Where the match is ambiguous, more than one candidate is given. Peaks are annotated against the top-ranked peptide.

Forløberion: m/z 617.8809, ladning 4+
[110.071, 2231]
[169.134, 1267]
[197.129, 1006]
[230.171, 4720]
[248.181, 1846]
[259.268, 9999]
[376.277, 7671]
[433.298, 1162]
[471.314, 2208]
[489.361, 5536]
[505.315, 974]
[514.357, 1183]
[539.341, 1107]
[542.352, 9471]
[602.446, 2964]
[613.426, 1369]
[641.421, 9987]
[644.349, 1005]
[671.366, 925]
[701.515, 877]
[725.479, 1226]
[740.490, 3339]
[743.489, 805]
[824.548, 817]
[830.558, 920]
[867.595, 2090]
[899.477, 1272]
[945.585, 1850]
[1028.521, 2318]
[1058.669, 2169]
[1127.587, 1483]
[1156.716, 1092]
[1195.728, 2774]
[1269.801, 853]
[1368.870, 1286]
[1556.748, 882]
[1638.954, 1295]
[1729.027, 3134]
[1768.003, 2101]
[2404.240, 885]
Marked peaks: 376.28: y1; 489.36: y2; 602.45: y3; 701.52: y4; 830.56: y5; 945.59: y6; 1058.67: y7; 1195.73: y8; 1729.03: y13; 471.31: b3; 542.35: b4; 641.42: b5; 740.49: b6; 1638.95: b14; 1768.00: b15; 514.36: a4; 613.43: a5; 169.13: internal VP-CO; 197.13: internal VP; 671.37: internal PVLSHH; 110.07: imm. H; 230.17: tag ion
Sequences that fit:
* [+229.1629]-ALGAVVPVLSHHLDEVIIK[+229.1629] [0.99]
Elemental formula: C109[13C]8H196N26[15N]2O29 | Calculated mass: 2467.4932 Da | Bonds covered: 12 of 18 | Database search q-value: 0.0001 | From protein: Putative lipid kinase BmrU (bmrU, P39074) | Neutral mass: 2467.494 Da

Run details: Sample from Bacillus subtilis PY79. Recorded for this sample: strain: PY79; material: mature spores; extract: high pH reversed-phase peptide fraction; fraction: 6. The protease used was trypsin. Instrument = Orbitrap Fusion.